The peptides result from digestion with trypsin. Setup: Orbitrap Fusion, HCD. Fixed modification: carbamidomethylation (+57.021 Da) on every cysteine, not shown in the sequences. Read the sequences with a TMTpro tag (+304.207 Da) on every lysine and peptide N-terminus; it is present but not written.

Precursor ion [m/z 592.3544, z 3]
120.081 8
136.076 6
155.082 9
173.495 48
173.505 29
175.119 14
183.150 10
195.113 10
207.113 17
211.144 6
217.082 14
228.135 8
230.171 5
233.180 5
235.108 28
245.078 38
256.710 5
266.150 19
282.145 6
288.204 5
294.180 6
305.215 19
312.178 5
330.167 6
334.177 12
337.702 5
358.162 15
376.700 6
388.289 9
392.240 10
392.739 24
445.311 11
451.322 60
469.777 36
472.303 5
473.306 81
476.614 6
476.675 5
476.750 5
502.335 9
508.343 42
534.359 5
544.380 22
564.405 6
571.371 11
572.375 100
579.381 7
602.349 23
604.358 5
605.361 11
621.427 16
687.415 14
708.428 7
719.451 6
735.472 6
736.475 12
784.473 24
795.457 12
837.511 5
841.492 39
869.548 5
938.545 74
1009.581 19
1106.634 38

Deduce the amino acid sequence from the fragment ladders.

The precursor ion at m/z 592.3544 carries charge 3+, so its neutral mass is 1774.041 Da.

y ladder as read from the C-terminus, with water plus a proton (19.018) as the base:
y1 175.119: +156.101 = R
y2 288.204: +113.085 = L/I
y4 502.335: +214.131 = tentatively L/I + T, order unknown
y6 687.415: +185.080 = tentatively A + N, or G + Q, order unknown
y7 784.473: +97.058 = P
y8 841.492: +57.019 = G
y9 938.545: +97.053 = P
y10 1009.581: +71.036 = A
y11 1106.634: +97.053 = P
Gap from the last y ion to MH+: 668.41 = a gap of unknown composition

b series, N-terminal residue first, counted from a proton (1.007):
b2 473.306: +472.299 = tentatively A + P, after taking off the terminal +304.21, order unknown
b3 572.375: +99.069 = V
b ion 837.511: +265.136 = tentatively H + Q, order unknown

b 572.375 plus y 1106.634 differs from the neutral mass plus two protons by 97.05 = P

Sequence with mass gaps: [gap 472.299]VPPAPGP[gap 185.080][gap 214.131]LR. Each L may be isoleucine.

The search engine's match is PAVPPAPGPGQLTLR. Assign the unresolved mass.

(tmtpro)-PA weighs 472.297, for the gap of 472.299.
GQ weighs 185.080, for the gap of 185.080.
LT weighs 214.132, for the gap of 214.131.
Calculated mass 1774.043 Da; observed 1774.041 Da.

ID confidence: 99%
Annotated peaks: 155.082 = PG internal; 175.119 = y(1); 195.113 = PP internal; 266.150 = PPA internal; 288.204 = y(2); 294.180 = VPP internal; 305.215 = intact tag; 392.739 = y(7)²⁺; 445.311 = a(2); 469.777 = y(9)²⁺; 473.306 = b(2); 502.335 = y(4); 544.380 = a(3); 572.375 = b(3); 602.349 = y(12)²⁺; 687.415 = y(6); 784.473 = y(7); 837.511 = b(6); 841.492 = y(8); 938.545 = y(9); 1009.581 = y(10); 1106.634 = y(11)